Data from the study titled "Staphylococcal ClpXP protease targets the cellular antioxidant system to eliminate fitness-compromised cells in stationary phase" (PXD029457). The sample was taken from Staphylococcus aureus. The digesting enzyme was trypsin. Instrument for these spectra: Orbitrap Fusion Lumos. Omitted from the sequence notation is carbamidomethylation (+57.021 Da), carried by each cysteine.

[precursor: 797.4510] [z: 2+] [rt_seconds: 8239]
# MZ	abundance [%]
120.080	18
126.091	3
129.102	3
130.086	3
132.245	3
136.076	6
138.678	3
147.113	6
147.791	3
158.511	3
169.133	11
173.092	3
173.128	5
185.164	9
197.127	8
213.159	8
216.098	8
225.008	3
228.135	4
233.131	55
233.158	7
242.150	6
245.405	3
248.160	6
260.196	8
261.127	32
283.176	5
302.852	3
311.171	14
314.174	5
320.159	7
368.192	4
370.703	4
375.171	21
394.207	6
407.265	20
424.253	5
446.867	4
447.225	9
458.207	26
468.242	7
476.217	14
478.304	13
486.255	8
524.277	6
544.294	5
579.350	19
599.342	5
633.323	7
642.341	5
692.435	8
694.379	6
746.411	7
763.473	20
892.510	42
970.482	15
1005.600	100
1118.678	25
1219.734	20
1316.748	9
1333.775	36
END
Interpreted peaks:
- 120.080: Imm-F
- 129.102: y1-H2O
- 130.086: y1-NH3
- 147.113: y1
- 173.092: int(TA)
- 197.127: b2-CH4SO
- 216.098: int(NT)
- 228.135: int(LN)
- 233.131: a2
- 260.196: y2
- 261.127: b2
- 311.171: b3-CH4SO
- 320.159: int(TAF)
- 375.171: b3
- 407.265: y3
- 458.207: b4-H2O
- 476.217: b4
- 478.304: y4
- 579.350: y5
- 692.435: y6
- 763.473: y7
- 892.510: y8
- 1005.600: y9
- 1118.678: y10
- 1219.734: y11
- 1316.748: y12-NH3
- 1333.775: y12
Putative IDs:
1. M[+15.9949]LNTILEAITAFLK | 99%
Chemical formula: C73H124N16O21S
Monoisotopic mass: 1592.8848 Da
Error: +1.7 ppm
Explained intensity: 74%
Backbone bonds with an ion: 12 of 13
Measured neutral mass: 1592.887 Da